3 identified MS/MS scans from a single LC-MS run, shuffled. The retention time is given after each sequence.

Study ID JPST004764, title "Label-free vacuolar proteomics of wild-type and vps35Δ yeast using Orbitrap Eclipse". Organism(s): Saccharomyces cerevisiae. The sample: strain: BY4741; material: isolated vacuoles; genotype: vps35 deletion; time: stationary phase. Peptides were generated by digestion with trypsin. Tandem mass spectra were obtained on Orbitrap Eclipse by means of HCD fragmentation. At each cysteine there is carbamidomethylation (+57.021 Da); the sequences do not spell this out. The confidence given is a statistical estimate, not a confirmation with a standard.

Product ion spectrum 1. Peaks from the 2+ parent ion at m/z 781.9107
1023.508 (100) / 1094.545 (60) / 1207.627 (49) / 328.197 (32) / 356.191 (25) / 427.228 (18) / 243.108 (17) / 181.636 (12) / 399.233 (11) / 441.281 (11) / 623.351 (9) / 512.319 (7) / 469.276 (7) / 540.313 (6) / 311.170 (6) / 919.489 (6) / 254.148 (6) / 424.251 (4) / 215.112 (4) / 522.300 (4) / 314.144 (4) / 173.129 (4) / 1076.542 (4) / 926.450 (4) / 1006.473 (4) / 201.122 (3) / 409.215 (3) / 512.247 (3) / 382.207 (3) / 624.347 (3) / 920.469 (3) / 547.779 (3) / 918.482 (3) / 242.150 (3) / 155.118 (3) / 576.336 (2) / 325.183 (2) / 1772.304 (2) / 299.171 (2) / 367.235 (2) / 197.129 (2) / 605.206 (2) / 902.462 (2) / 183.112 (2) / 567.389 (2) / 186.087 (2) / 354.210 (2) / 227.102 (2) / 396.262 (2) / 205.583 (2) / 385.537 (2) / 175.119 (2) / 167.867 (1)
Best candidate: GGAGIIAPSTDSLTFR
Posterior probability: 0.99
Matched peaks: 175.119 [y(1)], 623.351 [y(5)], 926.450 [y(8)], 1023.508 [y(9)], 1094.545 [y(10)], 547.779 [y(10)++], 1207.627 [y(11)], 186.087 [b(3)], 243.108 [b(4)], 356.191 [b(5)], 469.276 [b(6)], 540.313 [b(7)], 1006.473 [y(9)-NH3], 1076.542 [y(10)-H2O], 522.300 [b(7)-H2O], 215.112 [a(4)], 328.197 [a(5)], 441.281 [a(6)], 512.319 [a(7)], 173.129 [int. SL-CO], 183.112 [int. SL-H2O], 201.122 [int. SL], 242.150 [int. AGI], 299.171 [int. GAGI]
RT (min): 46.3

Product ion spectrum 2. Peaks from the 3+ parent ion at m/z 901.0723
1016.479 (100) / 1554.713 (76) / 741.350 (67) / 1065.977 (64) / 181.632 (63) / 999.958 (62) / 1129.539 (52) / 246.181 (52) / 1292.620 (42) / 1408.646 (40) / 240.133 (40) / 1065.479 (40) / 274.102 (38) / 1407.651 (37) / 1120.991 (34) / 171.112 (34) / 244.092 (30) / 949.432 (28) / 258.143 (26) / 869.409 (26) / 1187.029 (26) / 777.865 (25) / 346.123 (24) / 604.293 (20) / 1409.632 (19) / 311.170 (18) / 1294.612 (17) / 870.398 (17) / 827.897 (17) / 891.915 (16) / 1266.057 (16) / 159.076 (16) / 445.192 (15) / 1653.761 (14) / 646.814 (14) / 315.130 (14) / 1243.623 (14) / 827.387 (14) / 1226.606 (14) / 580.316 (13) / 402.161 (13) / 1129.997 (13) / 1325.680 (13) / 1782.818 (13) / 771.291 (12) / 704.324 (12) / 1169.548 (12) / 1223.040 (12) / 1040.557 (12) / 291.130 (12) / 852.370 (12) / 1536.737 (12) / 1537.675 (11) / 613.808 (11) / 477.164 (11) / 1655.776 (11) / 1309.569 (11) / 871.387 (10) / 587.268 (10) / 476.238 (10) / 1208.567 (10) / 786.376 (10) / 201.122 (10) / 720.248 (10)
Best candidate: GISADQMTDEVFDYIFQHQDDVK
Posterior probability: 0.99
Matched peaks: 246.181 [y(2)], 476.238 [y(4)], 604.293 [y(5)], 741.350 [y(6)], 869.409 [y(7)], 1016.479 [y(8)], 1292.620 [y(10)], 646.814 [y(10)++], 1407.651 [y(11)], 704.324 [y(11)++], 1554.713 [y(12)], 777.865 [y(12)++], 1653.761 [y(13)], 827.387 [y(13)++], 1782.818 [y(14)], 891.915 [y(14)++], 949.432 [y(15)++], 999.958 [y(16)++], 1065.479 [y(17)++], 1187.029 [y(19)++], 1266.057 [y(21)++], 171.112 [b(2)], 258.143 [b(3)], 587.268 [y(5)-NH3], 852.370 [y(7)-NH3], 1536.737 [y(12)-H2O], 1537.675 [y(12)-NH3], 1120.991 [y(18)-NH3++], 240.133 [b(3)-H2O], 311.170 [b(4)-H2O], 159.076 [int. SA], 201.122 [int. IS], 244.092 [int. DQ], 274.102 [int. SAD], 315.130 [int. ADQ], 346.123 [int. TDE], 402.161 [int. SADQ], 445.192 [int. TDEV], 477.164 [int. MTDE], 1065.977 [y(17)++ isotope], 1408.646 [y(11) isotope]
RT (min): 62.2

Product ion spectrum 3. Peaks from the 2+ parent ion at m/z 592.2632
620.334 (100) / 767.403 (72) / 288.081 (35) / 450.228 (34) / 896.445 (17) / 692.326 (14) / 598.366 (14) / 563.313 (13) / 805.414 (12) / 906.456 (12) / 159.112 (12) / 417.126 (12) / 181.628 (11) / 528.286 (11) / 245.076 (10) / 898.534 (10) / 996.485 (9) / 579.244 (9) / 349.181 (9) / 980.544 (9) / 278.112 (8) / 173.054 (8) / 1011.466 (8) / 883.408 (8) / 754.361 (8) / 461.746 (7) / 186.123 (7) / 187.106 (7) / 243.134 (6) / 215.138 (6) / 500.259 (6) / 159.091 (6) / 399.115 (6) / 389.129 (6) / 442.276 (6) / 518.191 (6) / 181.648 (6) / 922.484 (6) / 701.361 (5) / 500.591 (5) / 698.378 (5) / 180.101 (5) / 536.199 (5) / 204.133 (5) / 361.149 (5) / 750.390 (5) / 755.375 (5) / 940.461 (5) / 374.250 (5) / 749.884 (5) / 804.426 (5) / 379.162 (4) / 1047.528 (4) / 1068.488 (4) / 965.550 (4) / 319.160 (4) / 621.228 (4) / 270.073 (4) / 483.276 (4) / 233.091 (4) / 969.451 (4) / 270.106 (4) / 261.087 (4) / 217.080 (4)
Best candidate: N[+0.9840]GDEFGLTSSR
Posterior probability: 0.99
Matched peaks: 349.181 [y(3)], 450.228 [y(4)], 563.313 [y(5)], 620.334 [y(6)], 767.403 [y(7)], 896.445 [y(8)], 1011.466 [y(9)], 1068.488 [y(10)], 173.054 [b(2)], 288.081 [b(3)], 417.126 [b(4)], 270.073 [b(3)-H2O], 399.115 [b(4)-H2O], 389.129 [a(4)], 215.138 [int. LT], 217.080 [int. DE-CO], 245.076 [int. DE]
RT (min): 32.8